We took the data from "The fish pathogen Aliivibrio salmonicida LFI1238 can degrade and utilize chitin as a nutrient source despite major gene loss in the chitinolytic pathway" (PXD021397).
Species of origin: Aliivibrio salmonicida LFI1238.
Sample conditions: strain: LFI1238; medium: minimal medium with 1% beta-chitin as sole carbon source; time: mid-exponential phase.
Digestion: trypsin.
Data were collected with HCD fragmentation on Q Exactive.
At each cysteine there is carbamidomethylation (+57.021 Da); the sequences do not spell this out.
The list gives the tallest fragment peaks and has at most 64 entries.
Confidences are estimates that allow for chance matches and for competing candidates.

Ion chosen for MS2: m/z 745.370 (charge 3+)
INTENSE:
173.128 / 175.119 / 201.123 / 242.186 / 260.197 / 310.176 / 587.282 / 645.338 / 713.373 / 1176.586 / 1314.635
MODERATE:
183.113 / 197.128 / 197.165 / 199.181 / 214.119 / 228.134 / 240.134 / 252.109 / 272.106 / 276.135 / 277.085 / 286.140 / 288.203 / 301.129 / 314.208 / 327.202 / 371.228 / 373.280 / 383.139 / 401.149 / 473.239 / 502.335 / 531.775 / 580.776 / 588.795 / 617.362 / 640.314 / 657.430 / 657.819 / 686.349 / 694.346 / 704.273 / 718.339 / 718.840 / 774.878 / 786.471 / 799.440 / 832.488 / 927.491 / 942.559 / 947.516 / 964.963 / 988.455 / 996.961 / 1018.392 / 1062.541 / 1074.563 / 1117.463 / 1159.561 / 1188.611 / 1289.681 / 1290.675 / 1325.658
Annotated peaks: 310.18 -> y2 +YK | 473.24 -> y3 +Y | 587.28 -> y4 +N | 686.35 -> y5 +V | 799.44 -> y6 +L | 927.49 -> y7 +Q | 1074.56 -> y8 +F | 1188.61 -> y9 +N | 1325.66 -> y10 +H | 996.96 -> y15^2+ | 242.19 -> b2 +LK | 371.23 -> b3 +E | 580.78 -> b9^2+ | 718.34 -> b11^2+ +FQ | 774.88 -> b12^2+ +L | 964.96 -> y15-CH4SO^2+ | 988.46 -> y15-NH3^2+ | 327.20 -> internal LVN | 718.84 -> b11^2+ isotope
Proposed peptides: {"LKEVM[+15.9949]EYHNFQLVNYYK": 0.99}
Molecular formula: C104H152N24O29S; Calculated mass: 2233.0878 Da; Bonds covered: 11 of 16; Taxon: Aliivibrio salmonicida; Observed mass: 2233.088 Da; Order not shown by the fragments: L1-K2, V4-Y7, Y16-K17
Probable second peptide in the scan: SILNDDSKDTILR/2 at m/z 745.40, with 175.12 -> y1 | 201.12 -> b2 | 288.20 -> y2 | 314.21 -> b3 | 502.34 -> y4 | 617.36 -> y5 | 832.49 -> y7 | 947.52 -> y8 | 1062.54 -> y9 | 1176.59 -> y10